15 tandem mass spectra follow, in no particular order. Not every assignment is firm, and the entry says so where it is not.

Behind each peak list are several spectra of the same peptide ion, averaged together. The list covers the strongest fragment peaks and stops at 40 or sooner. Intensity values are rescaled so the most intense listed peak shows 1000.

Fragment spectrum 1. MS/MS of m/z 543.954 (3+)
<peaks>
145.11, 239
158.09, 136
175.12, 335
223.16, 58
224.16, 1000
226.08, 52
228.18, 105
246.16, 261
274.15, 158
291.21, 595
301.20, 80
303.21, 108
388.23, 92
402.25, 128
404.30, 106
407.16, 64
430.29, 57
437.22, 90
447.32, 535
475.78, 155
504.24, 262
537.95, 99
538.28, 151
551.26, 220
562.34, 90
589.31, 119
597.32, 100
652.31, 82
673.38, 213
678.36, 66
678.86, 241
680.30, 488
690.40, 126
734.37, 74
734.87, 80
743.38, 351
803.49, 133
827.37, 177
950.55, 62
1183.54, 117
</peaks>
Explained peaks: y1 +R 175.12, y2 +K[iTRAQ4plex] 447.32, y2(2+) 224.16, y3 +D 562.34, y4 +Q 690.40, y5 +L 803.49, y5(2+) 402.25, y6 +F 950.55, y6(2+) 475.78, y8(2+) +NE 597.32, y9(2+) +Y 678.86, b1 +[iTRAQ4plex]-E 274.15, b2 +Y 437.22, b3 +N 551.26, b4 +E 680.30, b5 +F 827.37, b8 +LQD 1183.54, y1-NH3 158.09, y2-NH3 430.29, y4-NH3 673.38, a1 246.16, a4 652.31, precursor-H2O(3+) 537.95, precursor-NH3(3+) 538.28, internal-DK[iTRAQ4plex] 388.23, internal-YNE 407.16, internal-NEFL 504.24, whole tag 145.11
Candidate: [iTRAQ4plex]-EYNEFLQDK[iTRAQ4plex]R - 99%
Share of listed intensity explained: 76%; Protein's organism: Plasmodium falciparum

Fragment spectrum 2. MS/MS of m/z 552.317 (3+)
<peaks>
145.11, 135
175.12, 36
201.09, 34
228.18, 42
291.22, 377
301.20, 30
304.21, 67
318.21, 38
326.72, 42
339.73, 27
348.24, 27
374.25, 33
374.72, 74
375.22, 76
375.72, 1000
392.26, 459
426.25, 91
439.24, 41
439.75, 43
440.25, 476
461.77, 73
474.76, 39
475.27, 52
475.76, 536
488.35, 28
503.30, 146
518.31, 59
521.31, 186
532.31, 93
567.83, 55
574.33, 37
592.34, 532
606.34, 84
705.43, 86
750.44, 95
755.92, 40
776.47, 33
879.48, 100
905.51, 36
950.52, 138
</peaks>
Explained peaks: y1 +K[iTRAQ4plex] 291.22, y2 +T 392.26, y3 +E 521.31, y4 +A 592.34, y5 +I 705.43, y6 +A 776.47, y7 +E 905.51, b2 +[iTRAQ4plex]-AK[iTRAQ4plex] 488.35, b3(2+) +F 318.21, b4 +D 750.44, b4(2+) 375.72, b5 +E 879.48, b5(2+) 440.25, b6 +A 950.52, b6(2+) 475.76, b7(2+) +I 532.31, b8(2+) +A 567.83, y2-H2O 374.25, y3-H2O 503.30, y4-H2O 574.33, internal-EA 201.09, whole tag 145.11
Candidate: [iTRAQ4plex]-AK[iTRAQ4plex]FDEAIAETK[iTRAQ4plex] - 99%
Share of listed intensity explained: 83%

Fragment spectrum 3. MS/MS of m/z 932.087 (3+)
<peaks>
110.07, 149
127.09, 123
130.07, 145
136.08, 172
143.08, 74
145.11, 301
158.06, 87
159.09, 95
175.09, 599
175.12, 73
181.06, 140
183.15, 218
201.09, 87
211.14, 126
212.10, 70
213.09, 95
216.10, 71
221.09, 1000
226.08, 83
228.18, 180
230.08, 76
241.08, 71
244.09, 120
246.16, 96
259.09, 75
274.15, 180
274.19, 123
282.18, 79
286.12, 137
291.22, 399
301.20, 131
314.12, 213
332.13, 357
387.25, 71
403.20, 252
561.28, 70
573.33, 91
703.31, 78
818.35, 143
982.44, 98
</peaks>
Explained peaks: y1 +W[Oxidation] 221.09, b1 +[iTRAQ4plex]-E 274.15, b2 +E 403.20, b4 +WN 703.31, b5 +D 818.35, b13(2+) 982.44, y2-H2O 332.13, a1 246.16, a3 561.28, internal-PIA 282.18, internal-WK[iTRAQ4plex]N 573.33, imm W 159.09, whole tag 145.11
Candidate: [iTRAQ4plex]-EEWNDNTNEDWK[iTRAQ4plex]NPIAAEEW[Oxidation] - 90%
Share of listed intensity explained: 42%; Protein's organism: Plasmodium falciparum

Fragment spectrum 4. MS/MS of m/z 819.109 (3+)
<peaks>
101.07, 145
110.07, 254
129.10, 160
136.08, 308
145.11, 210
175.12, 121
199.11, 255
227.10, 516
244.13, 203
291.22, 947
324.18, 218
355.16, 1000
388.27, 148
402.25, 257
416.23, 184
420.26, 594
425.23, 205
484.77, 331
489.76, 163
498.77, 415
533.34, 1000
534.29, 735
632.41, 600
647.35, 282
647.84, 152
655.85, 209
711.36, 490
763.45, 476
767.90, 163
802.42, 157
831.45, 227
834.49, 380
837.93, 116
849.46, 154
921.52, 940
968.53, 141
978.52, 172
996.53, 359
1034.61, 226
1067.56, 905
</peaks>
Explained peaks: y1 +K[iTRAQ4plex] 291.22, y2 +E 420.26, y3 +L 533.34, y4 +V 632.41, y5 +M 763.45, y6 +A 834.49, y7 +S 921.52, y8 +I 1034.61, b3(2+) +[iTRAQ4plex]-DK[iTRAQ4plex]D 324.18, b5 +TT 849.46, b5(2+) 425.23, b6 +F 996.53, b6(2+) 498.77, b7 +A 1067.56, b7(2+) 534.29, b10(2+) +PEQ 711.36, b11(2+) +I 767.90, y2-H2O 402.25, b5-H2O 831.45, b5-H2O(2+) 416.23, b6-H2O 978.52, b6-H2O(2+) 489.76, b12-H2O(2+) 802.42, b13-H2O(2+) 837.93, a6 968.53, internal-PE-CO 199.11, internal-PE 227.10, internal-PEQ 355.16, imm Q 101.07, whole tag 145.11
Candidate: [iTRAQ4plex]-DK[iTRAQ4plex]DTTFAPEQISAMVLEK[iTRAQ4plex] - 99%
Share of listed intensity explained: 85%

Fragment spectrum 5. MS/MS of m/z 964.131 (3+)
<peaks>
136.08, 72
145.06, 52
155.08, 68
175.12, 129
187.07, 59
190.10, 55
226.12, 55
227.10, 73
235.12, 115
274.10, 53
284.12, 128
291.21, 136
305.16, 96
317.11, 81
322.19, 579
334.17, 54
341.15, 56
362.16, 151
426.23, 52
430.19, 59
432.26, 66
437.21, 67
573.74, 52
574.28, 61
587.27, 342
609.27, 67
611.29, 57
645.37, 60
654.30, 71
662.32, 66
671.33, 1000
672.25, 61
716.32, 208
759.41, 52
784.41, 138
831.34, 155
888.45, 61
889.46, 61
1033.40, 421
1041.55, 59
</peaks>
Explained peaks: y1 +R 175.12, y2 +F 322.19, y3 +D 437.21, y4 +H 574.28, y5 +P 671.33, y6 +I 784.41, y9 +GSI 1041.55, b2 +[iTRAQ4plex]-GC[Carbamidomethyl] 362.16, b4 +PQ 587.27, b5 +E 716.32, b6 +D 831.34, b8 +SD 1033.40, y2-NH3 305.16, y5-NH3 654.30, a2 334.17, internal-GS 145.06, internal-PQ 226.12, internal-PH 235.12, internal-DGSG 317.11, internal-PQEDSD 672.25
Candidate: [iTRAQ4plex]-GC[Carbamidomethyl]PQEDSDIAFLIDGSGSIIPHDFR - 99%
Share of listed intensity explained: 74%

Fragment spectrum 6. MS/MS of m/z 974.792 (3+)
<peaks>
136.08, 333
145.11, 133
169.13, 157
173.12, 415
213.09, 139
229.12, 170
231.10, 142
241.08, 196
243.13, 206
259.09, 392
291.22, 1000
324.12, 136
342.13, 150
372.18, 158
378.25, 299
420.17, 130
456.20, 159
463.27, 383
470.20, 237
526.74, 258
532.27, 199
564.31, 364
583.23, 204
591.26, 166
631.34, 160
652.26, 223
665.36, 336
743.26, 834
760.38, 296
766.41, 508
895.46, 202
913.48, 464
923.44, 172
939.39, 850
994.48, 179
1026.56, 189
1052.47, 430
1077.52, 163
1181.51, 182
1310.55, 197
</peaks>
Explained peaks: y1 +K[iTRAQ4plex] 291.22, y3 +GD 463.27, y4 +T 564.31, y5 +T 665.36, y6 +T 766.41, y7 +F 913.48, y8 +L 1026.56, b2 +[iTRAQ4plex]-C[Carbamidomethyl]D 420.17, b3 +Y 583.23, b4 +C[Carbamidomethyl] 743.26, b6 +PV 939.39, b7 +I 1052.47, b8 +E 1181.51, b9 +E 1310.55, y7-H2O 895.46, internal-ET-H2O 213.09, internal-EV 229.12, internal-ET 231.10, internal-EE-H2O 241.08, internal-IE 243.13, internal-EE 259.09, internal-IEE 372.18, imm Y 136.08, whole tag 145.11
Candidate: [iTRAQ4plex]-C[Carbamidomethyl]DYC[Carbamidomethyl]PVIEEVEETQLFTTTGDK[iTRAQ4plex] - 99%
Share of listed intensity explained: 71%; Protein's organism: Plasmodium falciparum

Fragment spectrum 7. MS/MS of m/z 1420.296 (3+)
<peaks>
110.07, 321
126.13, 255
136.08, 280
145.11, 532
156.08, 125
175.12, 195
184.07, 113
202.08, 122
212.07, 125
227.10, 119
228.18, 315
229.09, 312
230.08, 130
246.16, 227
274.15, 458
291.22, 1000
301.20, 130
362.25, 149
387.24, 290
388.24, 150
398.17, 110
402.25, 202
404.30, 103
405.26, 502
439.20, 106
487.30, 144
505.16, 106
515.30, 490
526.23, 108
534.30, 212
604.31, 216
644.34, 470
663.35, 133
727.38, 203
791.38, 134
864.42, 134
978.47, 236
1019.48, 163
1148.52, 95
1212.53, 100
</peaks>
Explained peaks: y1 +K[iTRAQ4plex] 291.22, y2 +N 405.26, y3 +E 534.30, y4 +E 663.35, y6 +SN 864.42, y7 +N 978.47, b1 +[iTRAQ4plex]-E 274.15, b2 +L 387.24, b3 +Q 515.30, b4 +E 644.34, b5 +M[Oxidation] 791.38, b8 +YEE 1212.53, y2-NH3 388.24, b5-CH4SO 727.38, b7-CH4SO 1019.48, b8-CH4SO 1148.52, a1 246.16, a3 487.30, internal-NS-H2O 184.07, internal-NS 202.08, internal-NN 229.09, internal-DN 230.08, internal-EK[iTRAQ4plex] 402.25, imm Y 136.08, whole tag 145.11
Candidate: [iTRAQ4plex]-ELQEM[Oxidation]YEEYDDFNNIEK[iTRAQ4plex]PTQDETDNSNEENK[iTRAQ4plex] - 90%
Share of listed intensity explained: 73%

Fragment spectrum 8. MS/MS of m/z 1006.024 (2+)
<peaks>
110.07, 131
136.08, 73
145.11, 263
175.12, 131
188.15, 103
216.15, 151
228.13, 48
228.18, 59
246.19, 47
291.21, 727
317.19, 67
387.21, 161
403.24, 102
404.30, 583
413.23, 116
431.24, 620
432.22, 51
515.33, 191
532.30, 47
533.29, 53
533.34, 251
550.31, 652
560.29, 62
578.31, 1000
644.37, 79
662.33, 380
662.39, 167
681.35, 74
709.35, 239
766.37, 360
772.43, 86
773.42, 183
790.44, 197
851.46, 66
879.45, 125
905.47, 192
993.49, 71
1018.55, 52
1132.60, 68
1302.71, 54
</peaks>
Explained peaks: y1 +K[iTRAQ4plex] 291.21, y2 +L 404.30, y3 +E 533.34, y4 +E 662.39, y5 +Q 790.44, y6 +D 905.47, y7 +I 1018.55, y8 +N 1132.60, y10 +GI 1302.71, b1 +[iTRAQ4plex]-A 216.15, b2 +T 317.19, b3 +N 431.24, b4 +F 578.31, b5 +M 709.35, b6 +G 766.37, b7 +I 879.45, b8 +N 993.49, y3-H2O 515.33, y4-H2O 644.37, y5-H2O 772.43, y5-NH3 773.42, b3-H2O 413.23, b4-H2O 560.29, a1 188.15, a3 403.24, a4 550.31, a5 681.35, a7 851.46, internal-IN 228.13, whole tag 145.11
Candidate: [iTRAQ4plex]-ATNFMGINIDQEELK[iTRAQ4plex] - 99%
Share of listed intensity explained: 86%

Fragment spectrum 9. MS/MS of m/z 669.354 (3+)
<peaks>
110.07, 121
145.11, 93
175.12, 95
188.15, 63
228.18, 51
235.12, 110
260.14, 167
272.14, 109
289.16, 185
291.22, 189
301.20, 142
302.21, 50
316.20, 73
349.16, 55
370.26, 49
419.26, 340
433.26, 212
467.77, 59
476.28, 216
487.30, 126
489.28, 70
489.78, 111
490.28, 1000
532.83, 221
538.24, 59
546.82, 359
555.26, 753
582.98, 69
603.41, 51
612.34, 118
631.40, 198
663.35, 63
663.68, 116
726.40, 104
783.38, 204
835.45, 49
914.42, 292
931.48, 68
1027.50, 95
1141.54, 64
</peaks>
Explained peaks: y1 +R 175.12, y2 +N 289.16, y4 +HE 555.26, y6 +ID 783.38, y7 +M 914.42, y8 +I 1027.50, y9 +N 1141.54, y13(3+) 582.98, b1 +[iTRAQ4plex]-D 260.14, b3 +VK[iTRAQ4plex] 631.40, b3(2+) 316.20, b5(2+) +PH 433.26, b6(2+) +N 490.28, b7(2+) +I 546.82, b8(2+) +M 612.34, b10(2+) +ID 726.40, y2-NH3 272.14, y4-NH3 538.24, a3 603.41, precursor-H2O(3+) 663.35, precursor-NH3(3+) 663.68, internal-PH 235.12, internal-PHN 349.16, internal-K[iTRAQ4plex]P 370.26, imm H 110.07, whole tag 145.11
Candidate: [iTRAQ4plex]-DVK[iTRAQ4plex]PHNIMIDHENR - 99%
Share of listed intensity explained: 73%

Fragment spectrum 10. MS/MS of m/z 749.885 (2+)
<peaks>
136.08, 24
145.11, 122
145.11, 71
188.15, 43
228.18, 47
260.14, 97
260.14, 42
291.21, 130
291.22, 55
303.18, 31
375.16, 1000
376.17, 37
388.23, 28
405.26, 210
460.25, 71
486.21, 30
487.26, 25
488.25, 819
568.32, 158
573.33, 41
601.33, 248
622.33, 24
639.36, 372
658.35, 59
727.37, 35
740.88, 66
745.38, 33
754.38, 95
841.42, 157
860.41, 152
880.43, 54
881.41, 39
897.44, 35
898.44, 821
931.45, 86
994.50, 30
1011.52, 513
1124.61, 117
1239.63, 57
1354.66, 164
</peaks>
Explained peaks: y1 +K[iTRAQ4plex] 291.21, y2 +N 405.26, y3 +Y 568.32, y4 +A 639.36, y5 +D 754.38, y6 +S 841.42, y7 +G 898.44, y8 +I 1011.52, y9 +I 1124.61, y10 +D 1239.63, b1 +[iTRAQ4plex]-D 260.14, b2 +D 375.16, b3 +I 488.25, b4 +I 601.33, b5 +G 658.35, b6 +S 745.38, b7 +D 860.41, b8 +A 931.45, y2-NH3 388.23, y4-NH3 622.33, y7-H2O 880.43, y7-NH3 881.41, y8-NH3 994.50, b6-H2O 727.37, a3 460.25, a4 573.33, precursor-H2O(2+) 740.88, imm Y 136.08, whole tag 145.11
Candidate: [iTRAQ4plex]-DDIIGSDAYNK[iTRAQ4plex] - 99%
Share of listed intensity explained: 91%

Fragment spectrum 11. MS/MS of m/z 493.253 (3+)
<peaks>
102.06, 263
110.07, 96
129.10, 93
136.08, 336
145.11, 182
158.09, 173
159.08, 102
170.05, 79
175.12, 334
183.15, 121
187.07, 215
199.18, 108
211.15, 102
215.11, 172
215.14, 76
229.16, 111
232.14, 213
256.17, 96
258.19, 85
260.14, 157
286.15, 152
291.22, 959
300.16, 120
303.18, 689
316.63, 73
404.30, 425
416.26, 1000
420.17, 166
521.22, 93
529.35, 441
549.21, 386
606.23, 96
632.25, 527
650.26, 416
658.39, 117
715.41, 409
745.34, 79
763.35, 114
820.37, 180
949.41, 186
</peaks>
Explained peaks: y1 +R 175.12, y2 +G 232.14, y3 +A 303.18, y4 +L 416.26, y5 +I 529.35, y6 +E 658.39, y7 +G 715.41, b1 +[iTRAQ4plex]-D 260.14, b2 +C[Carbamidomethyl] 420.17, b3 +E 549.21, b4 +T 650.26, b5 +L 763.35, b6 +G 820.37, b7 +E 949.41, y1-NH3 158.09, y2-NH3 215.11, y3-NH3 286.15, b4-H2O 632.25, b5-H2O 745.34, a3 521.22, internal-GE-CO 159.08, internal-GE 187.07, internal-TL 215.14, internal-LGE 300.16, imm E 102.06, whole tag 145.11
Candidate: [iTRAQ4plex]-DC[Carbamidomethyl]ETLGEILAGR - 99%
Share of listed intensity explained: 71%

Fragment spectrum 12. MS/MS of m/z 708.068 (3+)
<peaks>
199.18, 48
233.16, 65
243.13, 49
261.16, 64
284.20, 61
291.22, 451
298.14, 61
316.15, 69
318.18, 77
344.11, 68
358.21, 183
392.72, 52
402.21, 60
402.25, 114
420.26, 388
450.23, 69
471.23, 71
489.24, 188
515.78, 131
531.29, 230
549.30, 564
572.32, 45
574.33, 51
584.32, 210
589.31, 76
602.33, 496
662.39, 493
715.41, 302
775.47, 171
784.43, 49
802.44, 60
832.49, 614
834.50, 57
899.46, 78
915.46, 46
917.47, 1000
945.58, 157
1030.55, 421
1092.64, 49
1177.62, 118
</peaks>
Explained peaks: y1 +K[iTRAQ4plex] 291.22, y2 +E 420.26, y3 +E 549.30, y4 +I 662.39, y5 +L 775.47, y6 +G 832.49, y7 +L 945.58, y8 +F 1092.64, b2 +[iTRAQ4plex]-EQ 402.21, b3 +S 489.24, b4 +I 602.33, b5 +I 715.41, b6 +S 802.44, b7 +D 917.47, b8 +L 1030.55, b9 +F 1177.62, y2-H2O 402.25, y3-H2O 531.29, b3-H2O 471.23, b4-H2O 584.32, b6-H2O 784.43, b7-H2O 899.46, a4 574.33, internal-LF-CO 233.16, internal-IE 243.13, internal-LF 261.16, internal-LGL 284.20, internal-ISD-H2O 298.14, internal-ISD 316.15, internal-FLG 318.18
Candidate: [iTRAQ4plex]-EQSIISDLFLGLIEEK[iTRAQ4plex] - 99%
Share of listed intensity explained: 90%

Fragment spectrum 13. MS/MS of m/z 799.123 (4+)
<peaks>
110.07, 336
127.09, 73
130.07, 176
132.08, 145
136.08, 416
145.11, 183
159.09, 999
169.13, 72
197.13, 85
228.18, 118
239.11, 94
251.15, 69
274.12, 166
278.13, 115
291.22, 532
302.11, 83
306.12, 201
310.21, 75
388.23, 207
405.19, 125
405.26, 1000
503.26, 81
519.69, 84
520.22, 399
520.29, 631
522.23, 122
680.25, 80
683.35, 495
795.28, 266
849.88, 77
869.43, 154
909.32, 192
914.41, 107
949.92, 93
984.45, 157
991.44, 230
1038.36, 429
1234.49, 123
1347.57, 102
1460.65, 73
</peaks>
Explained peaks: y1 +K[iTRAQ4plex] 291.22, y2 +N 405.26, y3 +D 520.29, y4 +Y 683.35, b16(2+) 991.44, y2-NH3 388.23, y3-NH3 503.26, internal-PV-CO 169.13, internal-PV 197.13, internal-HT 239.11, internal-LH 251.15, internal-PVL 310.21, imm H 110.07, imm Y 136.08, imm W 159.09, whole tag 145.11
Candidate: [iTRAQ4plex]-C[Carbamidomethyl]VDC[Pyro-carbamidomethyl]DNEPVLLHTEATVIDW[Oxidation]YDNK[iTRAQ4plex] - 35%; alternatively [iTRAQ4plex]-C[Carbamidomethyl]VDC[Pyro-carbamidomethyl]DNEPVLLH[Oxidation]TEATVIDWYDNK[iTRAQ4plex] - 15%; alternatively [iTRAQ4plex]-C[Carbamidomethyl]VDC[Pyro-carbamidomethyl]DNEP[Oxidation]VLLHTEATVIDWYDNK[iTRAQ4plex] - 5%
Localization is not certain.

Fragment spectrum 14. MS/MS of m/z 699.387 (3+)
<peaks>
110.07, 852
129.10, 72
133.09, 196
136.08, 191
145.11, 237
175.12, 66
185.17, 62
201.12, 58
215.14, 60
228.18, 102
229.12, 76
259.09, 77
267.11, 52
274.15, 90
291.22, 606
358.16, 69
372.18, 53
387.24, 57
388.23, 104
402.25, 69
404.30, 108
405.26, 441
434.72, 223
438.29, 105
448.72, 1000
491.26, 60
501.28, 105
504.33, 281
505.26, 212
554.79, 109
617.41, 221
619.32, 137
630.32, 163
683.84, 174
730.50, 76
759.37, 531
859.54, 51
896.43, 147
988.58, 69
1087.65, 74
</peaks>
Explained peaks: y1 +K[iTRAQ4plex] 291.22, y2 +N 405.26, y3 +V 504.33, y4 +L 617.41, y5 +I 730.50, y6 +E 859.54, y7 +E 988.58, y8 +V 1087.65, b1 +[iTRAQ4plex]-E 274.15, b2 +L 387.24, b3 +N 501.28, b4 +E 630.32, b5 +E 759.37, b6 +H 896.43, b6(2+) 448.72, b7(2+) +I 505.26, b8(2+) +V 554.79, b9(2+) +E 619.32, b10(2+) +E 683.84, y2-NH3 388.23, internal-VE-CO 201.12, internal-VE 229.12, internal-EE 259.09, internal-EH 267.11, internal-VEE 358.16, internal-EEI 372.18, imm H 110.07, whole tag 145.11
Candidate: [iTRAQ4plex]-ELNEEHIVEEILVNK[iTRAQ4plex] - 99%
Share of listed intensity explained: 82%

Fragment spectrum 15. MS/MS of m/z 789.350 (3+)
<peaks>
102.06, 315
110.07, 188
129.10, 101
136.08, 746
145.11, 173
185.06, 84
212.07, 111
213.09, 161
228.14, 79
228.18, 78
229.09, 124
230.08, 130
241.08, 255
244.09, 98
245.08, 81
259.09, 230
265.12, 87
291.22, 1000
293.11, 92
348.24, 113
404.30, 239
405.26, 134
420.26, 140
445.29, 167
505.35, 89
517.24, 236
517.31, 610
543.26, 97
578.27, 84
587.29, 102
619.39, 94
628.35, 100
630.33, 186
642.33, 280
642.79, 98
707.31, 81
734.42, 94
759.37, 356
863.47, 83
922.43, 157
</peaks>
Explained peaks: y1 +K[iTRAQ4plex] 291.22, y2 +E 420.26, y3 +P 517.31, b3 +[iTRAQ4plex]-DEQ 517.24, b4 +I 630.33, b5 +E 759.37, b6 +Y 922.43, y4-NH3 628.35, internal-EY-CO 265.12, internal-EY 293.11, imm E 102.06, imm Y 136.08, whole tag 145.11
Candidate: [iTRAQ4plex]-DEQIEYIS[Phospho]ESGDMQPEK[iTRAQ4plex] - 50%; alternatively [iTRAQ4plex]-DEQIEYISES[Phospho]GDMQPEK[iTRAQ4plex] - 35%
Localization is not certain.

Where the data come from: The origin of the sample is Plasmodium falciparum. Fragmentation = HCD.